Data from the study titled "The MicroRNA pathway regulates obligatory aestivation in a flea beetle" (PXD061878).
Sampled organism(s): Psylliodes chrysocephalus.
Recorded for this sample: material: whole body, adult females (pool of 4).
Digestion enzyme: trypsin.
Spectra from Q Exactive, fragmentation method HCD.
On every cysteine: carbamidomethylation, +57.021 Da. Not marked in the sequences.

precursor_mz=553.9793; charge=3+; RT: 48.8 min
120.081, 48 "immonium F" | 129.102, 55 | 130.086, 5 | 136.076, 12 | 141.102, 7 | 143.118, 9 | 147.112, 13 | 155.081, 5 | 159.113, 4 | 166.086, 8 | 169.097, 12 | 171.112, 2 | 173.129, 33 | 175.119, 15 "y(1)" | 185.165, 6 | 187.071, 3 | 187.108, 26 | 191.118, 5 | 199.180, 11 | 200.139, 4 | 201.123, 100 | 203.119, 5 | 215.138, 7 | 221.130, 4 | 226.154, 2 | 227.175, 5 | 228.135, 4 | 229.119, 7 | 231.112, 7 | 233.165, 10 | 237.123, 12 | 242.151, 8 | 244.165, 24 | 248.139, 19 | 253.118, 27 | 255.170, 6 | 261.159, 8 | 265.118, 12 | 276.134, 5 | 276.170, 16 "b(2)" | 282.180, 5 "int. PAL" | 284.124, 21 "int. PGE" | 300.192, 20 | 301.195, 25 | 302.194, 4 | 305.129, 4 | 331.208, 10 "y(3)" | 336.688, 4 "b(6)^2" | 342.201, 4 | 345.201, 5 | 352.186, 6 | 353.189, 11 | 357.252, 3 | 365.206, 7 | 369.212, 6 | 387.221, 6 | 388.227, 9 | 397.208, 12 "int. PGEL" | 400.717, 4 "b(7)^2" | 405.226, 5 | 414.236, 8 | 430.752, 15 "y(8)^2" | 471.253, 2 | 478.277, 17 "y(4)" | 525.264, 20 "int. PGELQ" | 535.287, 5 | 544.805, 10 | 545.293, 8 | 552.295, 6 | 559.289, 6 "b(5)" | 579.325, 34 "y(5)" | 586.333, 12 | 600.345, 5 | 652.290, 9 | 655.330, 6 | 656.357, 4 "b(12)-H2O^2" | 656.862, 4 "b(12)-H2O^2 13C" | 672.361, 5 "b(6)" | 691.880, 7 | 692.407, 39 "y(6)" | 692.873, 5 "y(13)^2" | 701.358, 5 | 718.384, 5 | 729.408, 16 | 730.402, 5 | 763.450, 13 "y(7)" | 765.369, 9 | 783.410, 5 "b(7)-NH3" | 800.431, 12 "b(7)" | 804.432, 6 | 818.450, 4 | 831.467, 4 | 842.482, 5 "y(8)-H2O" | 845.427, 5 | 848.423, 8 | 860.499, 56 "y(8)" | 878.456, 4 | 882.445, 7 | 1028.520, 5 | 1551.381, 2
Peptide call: FKPGELQPALTFGVR
P(correct): 0.99
Runners-up: n/a
PTMs: none
Molecular formula: C78H122N20O20
Calculated mass: 1658.9144 Da
Bond coverage: 10 of 14
Source protein: peptidylamidoglycolate lyase (PSYICH_LOCUS14091, A0A9P0DDQ7)
Position in protein: 179-193
Species: Psylliodes chrysocephalus
Observed mass: 1658.916 Da
Residues whose order the peaks leave open: F1-K2, P3-E5, G13-V14